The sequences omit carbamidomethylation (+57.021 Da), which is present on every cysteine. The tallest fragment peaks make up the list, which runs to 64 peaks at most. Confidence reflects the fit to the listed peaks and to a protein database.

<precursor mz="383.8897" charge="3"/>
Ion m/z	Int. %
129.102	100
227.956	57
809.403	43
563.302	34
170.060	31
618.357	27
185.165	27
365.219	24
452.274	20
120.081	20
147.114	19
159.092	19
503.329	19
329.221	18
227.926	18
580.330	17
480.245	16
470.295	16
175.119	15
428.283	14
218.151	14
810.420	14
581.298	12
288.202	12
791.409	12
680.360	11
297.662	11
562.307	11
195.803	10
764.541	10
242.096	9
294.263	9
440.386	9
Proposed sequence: LVKEVTDFAK
Confidence in the match: 99%
Modified residues: none
Elemental formula: C53H88N12O16
Monoisotopic mass: 1148.6441 Da
Intensity explained: 43%
Bonds covered: 7 of 9
Order not shown by the fragments: L1-K3
Peaks accounted for: 129.102 y1-H2O | 809.403 y7 | 185.165 a2 | 365.219 y3 | 120.081 Imm-F | 147.114 y1 | 480.245 y4 | 470.295 b4 | 218.151 y2 | 581.298 y5 | 680.360 y6

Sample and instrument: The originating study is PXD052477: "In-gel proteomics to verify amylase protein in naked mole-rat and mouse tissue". The study covers Mus musculus and Heterocephalus glaber. Recorded for this sample: extract: in-gel tryptic digest. Protein cleavage by trypsin. Run on Orbitrap Exploris 480, fragmented with HCD.